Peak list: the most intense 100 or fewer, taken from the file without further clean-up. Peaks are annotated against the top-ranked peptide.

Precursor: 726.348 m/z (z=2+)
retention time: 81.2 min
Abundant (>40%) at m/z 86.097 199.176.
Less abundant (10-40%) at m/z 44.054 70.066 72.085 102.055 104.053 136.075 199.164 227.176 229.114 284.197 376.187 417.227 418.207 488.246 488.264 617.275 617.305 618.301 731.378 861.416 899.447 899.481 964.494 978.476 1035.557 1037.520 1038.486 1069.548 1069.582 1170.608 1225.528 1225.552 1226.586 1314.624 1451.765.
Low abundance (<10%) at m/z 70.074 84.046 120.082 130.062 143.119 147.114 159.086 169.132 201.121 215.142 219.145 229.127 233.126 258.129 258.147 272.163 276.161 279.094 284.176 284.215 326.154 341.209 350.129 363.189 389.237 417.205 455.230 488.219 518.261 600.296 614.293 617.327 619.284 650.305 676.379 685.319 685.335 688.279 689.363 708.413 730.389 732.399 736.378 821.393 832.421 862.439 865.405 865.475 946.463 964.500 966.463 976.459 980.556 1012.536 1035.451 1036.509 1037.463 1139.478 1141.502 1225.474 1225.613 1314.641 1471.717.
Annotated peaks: 147.11 [y1], 276.16 [y2], 389.24 [y3], 865.48 [y7], 1037.52 [y9], 1225.55 [y11], 227.18 [b2], 284.20 [b3], 258.15 [y2-H2O], 199.18 [a2], 84.05 [imm E-H2O], 86.10 [imm L/I], 102.06 [imm E], 104.05 [imm M]
Possible sequences:
- ILGMGDMMTLIEK	almost certain
Mods: none
Calculated mass: 1450.7234 Da
Explained intensity: 27%
Observed mass: 1450.681 Da
Order not fixed by the main ion series: G5-D6, M7-L10
Another precursor seems to contribute: AAGGIHSLQEAYDMIEAGANR (3+, m/z 725.34): 417.23 [y4], 488.26 [y5], 617.31 [y6], 730.39 [y7], 964.49 [b10], 976.46 [y9]

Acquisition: Sample details: organism: Lactobacillus reuteri; strain: ATCC 23272; material: cell pellet; time: 60 h growth; medium: MRS broth, anaerobic. Digested with trypsin. The instrument in this experiment was TripleTOF 5600.